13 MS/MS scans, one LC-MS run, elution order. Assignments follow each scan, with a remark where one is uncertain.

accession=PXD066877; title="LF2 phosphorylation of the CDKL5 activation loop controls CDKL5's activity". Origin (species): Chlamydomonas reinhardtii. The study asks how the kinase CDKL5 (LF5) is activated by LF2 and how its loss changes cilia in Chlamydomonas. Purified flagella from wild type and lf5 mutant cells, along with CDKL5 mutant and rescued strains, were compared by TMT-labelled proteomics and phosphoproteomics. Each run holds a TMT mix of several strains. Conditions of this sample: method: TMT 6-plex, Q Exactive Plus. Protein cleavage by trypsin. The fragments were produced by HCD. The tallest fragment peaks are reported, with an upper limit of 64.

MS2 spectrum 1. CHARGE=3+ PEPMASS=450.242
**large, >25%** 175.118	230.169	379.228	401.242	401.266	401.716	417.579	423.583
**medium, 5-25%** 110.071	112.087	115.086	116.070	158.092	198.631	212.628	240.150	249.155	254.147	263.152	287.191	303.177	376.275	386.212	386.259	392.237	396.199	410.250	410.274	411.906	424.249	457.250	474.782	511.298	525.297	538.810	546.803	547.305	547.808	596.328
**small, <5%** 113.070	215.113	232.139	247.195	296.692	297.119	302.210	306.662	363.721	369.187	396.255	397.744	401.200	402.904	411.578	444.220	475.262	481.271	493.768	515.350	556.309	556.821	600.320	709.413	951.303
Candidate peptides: {"(+229.16)-GHTLRAT(+79.97)AGR": "80%"}
Fragment ions: parent-H3PO4+++ 417.579, y1 175.118, whole tag 230.169, b2 424.249, y4-H3PO4 386.212, b7-H3PO4++ 474.782, y1-NH3 158.092, imm. R-NH3 112.087, y5-H3PO4 457.250, imm. H 110.071, y3 303.177, b9-H3PO4++ 538.810, b3-H2O++ 254.147, b3 525.297, b3++ 263.152, b1 287.191, b2++ 212.628, a2 396.255, y2-NH3 215.113, b5++ 397.744, y7-H3PO4++ 363.721, y2 232.139

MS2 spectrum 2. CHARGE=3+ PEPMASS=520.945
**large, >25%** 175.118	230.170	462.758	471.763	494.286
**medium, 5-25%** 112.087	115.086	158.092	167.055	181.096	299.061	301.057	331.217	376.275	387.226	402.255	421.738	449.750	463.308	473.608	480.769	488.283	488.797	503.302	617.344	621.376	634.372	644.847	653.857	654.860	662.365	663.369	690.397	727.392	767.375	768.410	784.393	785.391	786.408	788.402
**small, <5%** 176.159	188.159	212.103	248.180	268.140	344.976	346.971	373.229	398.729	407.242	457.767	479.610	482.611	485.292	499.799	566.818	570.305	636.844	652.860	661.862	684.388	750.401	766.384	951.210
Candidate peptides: {"(+229.16)-TATNRS(+79.97)TGSK(+229.16)": "95%"}
Fragment ions: whole tag 230.170, parent-H3PO4+++ 488.283, y7-H3PO4++ 480.769, imm. R-NH3 112.087, y1 376.275, b6-H3PO4++ 421.738, y5-H3PO4 690.397, b2 402.255, b3 503.302, y4 621.376, b5++ 387.226, y2 463.308, b4 617.344, b1 331.217, b3-H2O 485.292, y9-H3PO4++ 566.818

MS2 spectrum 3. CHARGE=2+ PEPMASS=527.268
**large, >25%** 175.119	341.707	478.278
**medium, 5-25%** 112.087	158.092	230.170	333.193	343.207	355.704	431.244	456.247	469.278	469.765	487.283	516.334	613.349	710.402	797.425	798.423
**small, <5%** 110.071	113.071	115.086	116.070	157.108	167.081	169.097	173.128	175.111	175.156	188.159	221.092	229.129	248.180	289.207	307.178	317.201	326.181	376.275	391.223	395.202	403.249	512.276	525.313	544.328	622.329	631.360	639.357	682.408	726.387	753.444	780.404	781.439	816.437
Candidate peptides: {"(+229.16)-SNIS(+79.97)PAR": "90%"}
Fragment ions: parent-H3PO4++ 478.278, y1 175.119, b4-H3PO4 613.349, y3 343.207, whole tag 230.170, b2 431.244, b5-H3PO4 710.402, y1-NH3 158.092, imm. R-NH3 112.087, a3 516.334, y3-NH3 326.181, b6-H3PO4 781.439, b1 317.201, b3 544.328, y5-H3PO4 525.313, y6-H3PO4 639.357, a2 403.249, y1-H2O 157.108, a1 289.207, internal PA 169.097, y2-NH3 229.129

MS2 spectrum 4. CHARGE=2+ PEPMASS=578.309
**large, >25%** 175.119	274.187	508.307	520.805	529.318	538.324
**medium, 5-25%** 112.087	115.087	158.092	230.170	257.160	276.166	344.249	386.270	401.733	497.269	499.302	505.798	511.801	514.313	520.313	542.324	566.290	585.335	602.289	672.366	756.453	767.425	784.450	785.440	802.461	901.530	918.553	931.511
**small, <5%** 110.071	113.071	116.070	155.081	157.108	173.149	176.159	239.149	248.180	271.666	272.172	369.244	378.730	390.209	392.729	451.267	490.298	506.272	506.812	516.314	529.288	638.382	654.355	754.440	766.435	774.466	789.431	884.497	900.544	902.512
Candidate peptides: {"(+229.16)-RSS(+79.97)LEVR": "70%"}
Fragment ions: parent-H3PO4++ 529.318, y2 274.187, y1 175.119, b5-H3PO4 784.450, whole tag 230.170, imm. R-NH3 112.087, y1-NH3 158.092, b1 386.270, y6-H3PO4 672.366, b3-H3PO4 542.324, y2-NH3 257.160, y5-H3PO4 585.335, b5-H3PO4++ 392.729, y4 516.314, y1-H2O 157.108

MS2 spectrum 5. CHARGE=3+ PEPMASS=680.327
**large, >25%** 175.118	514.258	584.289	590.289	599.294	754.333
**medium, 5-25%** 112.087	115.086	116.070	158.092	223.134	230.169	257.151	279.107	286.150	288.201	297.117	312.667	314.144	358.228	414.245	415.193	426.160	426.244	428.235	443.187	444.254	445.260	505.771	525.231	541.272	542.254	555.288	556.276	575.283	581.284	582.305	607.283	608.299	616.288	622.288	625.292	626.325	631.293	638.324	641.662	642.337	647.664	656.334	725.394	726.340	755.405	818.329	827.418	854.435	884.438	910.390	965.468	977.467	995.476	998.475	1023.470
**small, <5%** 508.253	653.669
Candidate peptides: {"(+229.16)-AGS(+79.97)SQQGVGGGGGGLDGGRR": "65%", "(+229.16)-AGSS(+79.97)QQGVGGGGGGLDGGRR": "25%"}
Fragment ions, assuming the first: y1 175.118, y4++ 223.134, y1-NH3 158.092, imm. R-NH3 112.087, y4 445.260, whole tag 230.169, y12-NH3 998.475, parent-H3PO4+++ 647.664, y4-NH3 428.235, b2 358.228, b5-H3PO4 642.337, b7-H3PO4 827.418, y12++ 508.253

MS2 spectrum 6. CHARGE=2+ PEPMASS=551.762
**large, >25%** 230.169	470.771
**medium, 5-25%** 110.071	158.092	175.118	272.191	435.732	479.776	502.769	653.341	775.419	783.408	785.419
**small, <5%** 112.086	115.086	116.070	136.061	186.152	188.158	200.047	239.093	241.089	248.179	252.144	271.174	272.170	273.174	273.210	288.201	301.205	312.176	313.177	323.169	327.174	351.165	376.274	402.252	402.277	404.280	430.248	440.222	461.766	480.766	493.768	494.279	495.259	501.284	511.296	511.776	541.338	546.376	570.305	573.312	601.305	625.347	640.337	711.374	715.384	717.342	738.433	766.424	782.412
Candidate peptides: {"(+229.16)-AEAS(+79.97)M(+15.99)LR": "90%"}
Fragment ions: whole tag 230.169, y1 175.118, parent-H3PO4++ 502.769, y1-NH3 158.092, b2 430.248, b1 301.205, y2-NH3 271.174, b4-H3PO4 570.305, imm. R-NH3 112.086, a2 402.252, b3 501.284, a1 273.210, y2 288.201, b5-H3PO4 717.342

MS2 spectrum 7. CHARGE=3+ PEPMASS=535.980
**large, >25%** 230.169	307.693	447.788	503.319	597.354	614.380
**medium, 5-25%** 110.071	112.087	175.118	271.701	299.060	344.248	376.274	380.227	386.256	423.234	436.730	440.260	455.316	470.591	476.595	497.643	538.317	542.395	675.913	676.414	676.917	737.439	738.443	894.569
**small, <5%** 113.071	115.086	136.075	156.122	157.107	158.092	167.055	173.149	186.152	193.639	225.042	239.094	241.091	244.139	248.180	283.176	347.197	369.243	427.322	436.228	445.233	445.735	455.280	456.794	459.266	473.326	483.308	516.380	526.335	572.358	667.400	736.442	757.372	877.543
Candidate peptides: {"(+229.16)-RLDPK(+229.16)PVS(+79.97)R": "75%"}
Fragment ions: y6-H3PO4++ 447.788, b3 614.380, b3++ 307.693, whole tag 230.169, parent-H3PO4+++ 503.319, b3-NH3 597.354, y6-H3PO4 894.569, y1 175.118, internal PK(+229.16) 455.316, y4-H3PO4 440.260, imm. R-NH3 112.087, y1-NH3 158.092, b5-NH3++ 526.335, internal DPK(+229.16)P 667.400, b1++ 193.639, internal PK(+229.16)-CO 427.322, y2-H3PO4 244.139, y1-H2O 157.107

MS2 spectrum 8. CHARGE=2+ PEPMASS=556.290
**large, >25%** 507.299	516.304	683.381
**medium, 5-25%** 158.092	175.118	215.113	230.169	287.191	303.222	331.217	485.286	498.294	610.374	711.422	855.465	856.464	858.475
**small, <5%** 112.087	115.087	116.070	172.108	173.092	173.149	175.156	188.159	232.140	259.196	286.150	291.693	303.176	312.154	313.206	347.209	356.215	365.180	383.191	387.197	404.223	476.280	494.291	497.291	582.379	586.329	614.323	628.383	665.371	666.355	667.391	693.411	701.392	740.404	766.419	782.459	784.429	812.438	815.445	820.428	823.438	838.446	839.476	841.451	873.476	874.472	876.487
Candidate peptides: {"(+229.16)-TPS(+79.97)LTAGR": "80%", "(+229.16)-T(+79.97)PSLTAGR": "15%"}
Fragment ions, assuming the first: parent-H3PO4++ 507.299, y7-H3PO4 683.381, b1 331.217, whole tag 230.169, a1 303.222, y1 175.118, y1-NH3 158.092, b5-H3PO4 711.422, b4-H3PO4 610.374, y2-NH3 215.113, y3-NH3 286.150, b3-H3PO4 497.291, b6-H3PO4 782.459, imm. R-NH3 112.087, y3 303.176, y4 404.223, b7-H3PO4 839.476, y6-H3PO4 586.329, y2 232.140, internal TA 173.092, y4-NH3 387.197

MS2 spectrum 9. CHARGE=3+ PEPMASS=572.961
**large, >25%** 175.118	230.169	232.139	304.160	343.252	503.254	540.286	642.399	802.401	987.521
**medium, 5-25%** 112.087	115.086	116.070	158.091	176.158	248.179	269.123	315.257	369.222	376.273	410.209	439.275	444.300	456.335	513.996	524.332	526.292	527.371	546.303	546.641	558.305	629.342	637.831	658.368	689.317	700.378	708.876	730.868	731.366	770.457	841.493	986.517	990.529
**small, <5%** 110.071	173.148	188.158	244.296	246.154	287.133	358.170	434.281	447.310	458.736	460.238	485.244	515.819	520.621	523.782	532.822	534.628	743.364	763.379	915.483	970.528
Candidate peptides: unknown
Several fragments fit a peptide of similar m/z: (+229.16)-ILADQAER (2+, m/z 572.83): y1 175.118, y2 304.160, b2 456.335, y4 503.254, b4 642.399, y6 689.317, b5 770.457, y7 802.401, b6 841.493

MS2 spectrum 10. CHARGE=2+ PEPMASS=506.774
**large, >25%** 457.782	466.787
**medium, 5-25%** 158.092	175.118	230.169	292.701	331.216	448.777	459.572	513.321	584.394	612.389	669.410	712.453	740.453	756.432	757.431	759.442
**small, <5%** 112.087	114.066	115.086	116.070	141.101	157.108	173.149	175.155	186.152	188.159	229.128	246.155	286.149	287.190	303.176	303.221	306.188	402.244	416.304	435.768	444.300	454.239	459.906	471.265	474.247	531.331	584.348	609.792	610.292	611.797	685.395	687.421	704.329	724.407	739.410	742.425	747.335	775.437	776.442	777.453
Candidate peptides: {"(+229.16)-TLS(+79.97)VGAR": "95%"}
Fragment ions: parent-H3PO4++ 457.782, y1 175.118, b5-H3PO4 669.410, y1-NH3 158.092, whole tag 230.169, b3-H3PO4 513.321, b1 331.216, b4-H3PO4 612.389, b6-H3PO4 740.453, y4 402.244, y3-NH3 286.149, y6-H3PO4 584.348, imm. R-NH3 112.087, b2 444.300, y2-NH3 229.128, y3 303.176, y5-H3PO4 471.265, a1 303.221, y2 246.155, y1-H2O 157.108, a2 416.304

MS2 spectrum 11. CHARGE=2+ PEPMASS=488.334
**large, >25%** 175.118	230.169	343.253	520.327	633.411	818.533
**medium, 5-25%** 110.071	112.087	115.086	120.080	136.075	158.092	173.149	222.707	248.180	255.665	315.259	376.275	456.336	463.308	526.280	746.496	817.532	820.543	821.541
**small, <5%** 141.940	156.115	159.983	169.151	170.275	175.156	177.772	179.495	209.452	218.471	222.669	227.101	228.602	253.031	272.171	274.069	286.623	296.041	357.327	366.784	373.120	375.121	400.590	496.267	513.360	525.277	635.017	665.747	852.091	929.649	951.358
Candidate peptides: unknown

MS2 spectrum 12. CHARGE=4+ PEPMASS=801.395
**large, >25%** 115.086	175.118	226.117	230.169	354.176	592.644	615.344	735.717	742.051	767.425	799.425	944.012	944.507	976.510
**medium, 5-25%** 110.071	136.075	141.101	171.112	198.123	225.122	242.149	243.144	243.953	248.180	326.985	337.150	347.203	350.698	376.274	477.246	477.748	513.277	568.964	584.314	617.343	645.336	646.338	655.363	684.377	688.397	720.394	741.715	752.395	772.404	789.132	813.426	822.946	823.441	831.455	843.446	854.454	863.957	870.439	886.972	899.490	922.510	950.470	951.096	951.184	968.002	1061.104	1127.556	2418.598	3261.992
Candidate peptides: unknown

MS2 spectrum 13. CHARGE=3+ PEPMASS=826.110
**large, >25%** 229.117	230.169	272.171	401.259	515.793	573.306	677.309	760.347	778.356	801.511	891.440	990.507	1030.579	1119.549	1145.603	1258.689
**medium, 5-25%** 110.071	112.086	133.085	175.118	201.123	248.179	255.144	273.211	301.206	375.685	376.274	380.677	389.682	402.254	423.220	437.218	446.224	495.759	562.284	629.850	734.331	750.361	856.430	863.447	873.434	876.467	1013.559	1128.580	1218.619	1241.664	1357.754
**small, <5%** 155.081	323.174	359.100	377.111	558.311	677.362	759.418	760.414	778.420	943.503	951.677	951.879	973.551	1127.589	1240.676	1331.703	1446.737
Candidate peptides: {"(+229.16)-ATC(+57.02)DTIVEVLNGGDATK(+229.16)PR picked at isotope +1": "90%"}
Fragment ions: b5 778.356, y8++ 515.793, b6 891.440, b4 677.309, whole tag 230.169, b8 1119.549, y8 1030.579, y5 801.511, y5++ 401.259, b7 990.507, b5-H2O 760.347, internal VE 229.117, y2 272.171, a6 863.447, y1 175.118, b1 301.206, b6-H2O 873.434, b2 402.254, b3 562.284, b9 1218.619, imm. R-NH3 112.086, a1 273.211, y2-NH3 255.144, y8-NH3 1013.559, a5 750.361, internal VE-CO 201.123, y10-NH3 1240.676, y9-NH3 1127.589, internal TC(+57.02)D 377.111, b10 1331.703, internal TC(+57.02)D-H2O 359.100, y7 973.551